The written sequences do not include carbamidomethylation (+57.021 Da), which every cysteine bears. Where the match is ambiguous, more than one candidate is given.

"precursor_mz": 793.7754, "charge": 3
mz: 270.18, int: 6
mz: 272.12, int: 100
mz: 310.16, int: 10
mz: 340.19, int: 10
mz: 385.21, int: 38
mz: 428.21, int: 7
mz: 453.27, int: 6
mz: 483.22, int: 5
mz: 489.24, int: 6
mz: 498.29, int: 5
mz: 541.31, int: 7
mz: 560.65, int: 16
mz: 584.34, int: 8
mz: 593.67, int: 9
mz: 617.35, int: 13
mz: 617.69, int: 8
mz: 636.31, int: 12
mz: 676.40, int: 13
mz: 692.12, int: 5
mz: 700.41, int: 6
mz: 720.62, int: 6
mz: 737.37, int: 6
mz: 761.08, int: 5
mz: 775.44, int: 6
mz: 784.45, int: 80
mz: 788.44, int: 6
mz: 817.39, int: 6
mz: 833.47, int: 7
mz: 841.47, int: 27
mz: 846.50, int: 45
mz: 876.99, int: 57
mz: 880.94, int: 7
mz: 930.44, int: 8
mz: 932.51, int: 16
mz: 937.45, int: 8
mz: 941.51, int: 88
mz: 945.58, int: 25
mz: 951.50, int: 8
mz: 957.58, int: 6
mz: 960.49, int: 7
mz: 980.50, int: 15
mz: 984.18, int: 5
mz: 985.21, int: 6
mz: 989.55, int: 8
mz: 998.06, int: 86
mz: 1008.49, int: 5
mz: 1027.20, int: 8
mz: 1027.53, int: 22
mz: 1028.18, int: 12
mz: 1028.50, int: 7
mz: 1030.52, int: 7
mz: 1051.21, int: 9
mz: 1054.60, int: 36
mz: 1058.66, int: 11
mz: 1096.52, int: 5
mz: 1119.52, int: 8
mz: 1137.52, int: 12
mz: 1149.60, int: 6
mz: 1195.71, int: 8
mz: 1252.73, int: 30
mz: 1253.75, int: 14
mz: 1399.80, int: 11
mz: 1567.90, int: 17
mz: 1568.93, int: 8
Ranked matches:
1) DGVLLEANPAFGHLVGLSLTSLR: 99%
PTMs: none
Chemical formula: C107H175N29O32
Monoisotopic mass: 2378.2958 Da
Mass error: +3.6 ppm
Share of listed intensity explained: 69%
Cleavages seen: 13 of 22
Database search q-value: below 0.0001
Measured neutral mass: 2378.304 Da
Residues the ladder does not order: D1-V3, P9-A10, G16-L17, S18-R23
Explained peaks: internal GVL 270.18; b3 272.12; b4 385.21; internal LEAN 428.21; b5 498.29; y6 676.40; y13++ 700.41; y15-H2O++ 775.44; y15++ 784.45; y16++ 841.47; y8 846.50; y17++ 876.99; y18-H2O++ 932.51; y18++ 941.51; y9 945.58; b10 980.50; y19-NH3++ 989.55; y19++ 998.06; y20++ 1054.60; y10 1058.66; y11 1195.71; y12 1252.73; y13 1399.80; y15 1567.90

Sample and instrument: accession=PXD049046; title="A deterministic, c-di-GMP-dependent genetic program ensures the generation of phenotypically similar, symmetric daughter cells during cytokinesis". The sample was sourced from Myxococcus xanthus. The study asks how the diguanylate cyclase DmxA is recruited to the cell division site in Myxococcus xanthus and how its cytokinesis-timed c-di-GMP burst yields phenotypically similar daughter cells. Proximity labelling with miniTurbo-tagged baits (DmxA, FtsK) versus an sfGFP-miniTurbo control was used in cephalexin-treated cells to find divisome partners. Cells with biotin 100 µM and cephalexin 35 µg/ml for 4 h; RIPA lysis, streptavidin bead enrichment, on-bead trypsin digest, C18 desalting; nanoLC C18 40 min gradient, Orbitrap Exploris 480, data-dependent acquisition. The sample: material: cells; treatment: biotin 100 µM and cephalexin 35 µg/ml; time: 4 h; medium: 1% CTT liquid medium; extract: streptavidin enrichment of biotinylated proteins, on-bead tryptic digest. Enzymatic digestion was performed using trypsin. Run on Orbitrap Exploris 480, fragmented with HCD.